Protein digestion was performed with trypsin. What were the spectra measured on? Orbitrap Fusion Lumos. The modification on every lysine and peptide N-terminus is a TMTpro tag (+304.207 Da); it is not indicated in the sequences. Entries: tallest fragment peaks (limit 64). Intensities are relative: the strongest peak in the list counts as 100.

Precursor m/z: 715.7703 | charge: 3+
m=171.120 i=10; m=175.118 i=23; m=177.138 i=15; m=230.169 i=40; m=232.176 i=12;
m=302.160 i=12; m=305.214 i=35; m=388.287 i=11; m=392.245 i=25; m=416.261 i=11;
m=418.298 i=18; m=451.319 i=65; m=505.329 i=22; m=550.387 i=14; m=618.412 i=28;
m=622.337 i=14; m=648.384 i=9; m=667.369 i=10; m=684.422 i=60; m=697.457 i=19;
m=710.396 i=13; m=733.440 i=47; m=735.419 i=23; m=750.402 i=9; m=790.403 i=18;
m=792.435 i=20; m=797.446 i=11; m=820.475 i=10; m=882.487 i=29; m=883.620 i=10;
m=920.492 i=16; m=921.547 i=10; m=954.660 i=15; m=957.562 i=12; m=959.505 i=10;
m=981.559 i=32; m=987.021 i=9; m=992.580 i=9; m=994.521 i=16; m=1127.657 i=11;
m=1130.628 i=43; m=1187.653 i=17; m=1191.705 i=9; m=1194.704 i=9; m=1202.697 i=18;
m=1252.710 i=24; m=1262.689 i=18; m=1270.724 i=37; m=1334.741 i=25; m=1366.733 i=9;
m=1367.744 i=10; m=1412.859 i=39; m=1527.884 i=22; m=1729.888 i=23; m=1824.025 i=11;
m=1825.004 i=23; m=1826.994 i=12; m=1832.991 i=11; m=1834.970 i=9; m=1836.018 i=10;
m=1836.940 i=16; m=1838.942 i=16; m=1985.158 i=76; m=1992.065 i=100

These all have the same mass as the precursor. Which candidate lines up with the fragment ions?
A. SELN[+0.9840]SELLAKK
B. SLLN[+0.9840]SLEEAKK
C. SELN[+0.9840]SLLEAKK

Answer: B
b and y ions with a match: 5 for A, 11 for B and 5 for C.

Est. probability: 0.99
Ions assigned: 305.21 [tag ion]; 392.25 [b1]; 451.32 [y1]; 505.33 [b2]; 618.41 [b3]; 733.44 [b4]; 820.48 [b5]; 883.62 [y2]; 954.66 [y3]; 1262.69 [b9]; 1412.86 [y7]; 1527.88 [y8]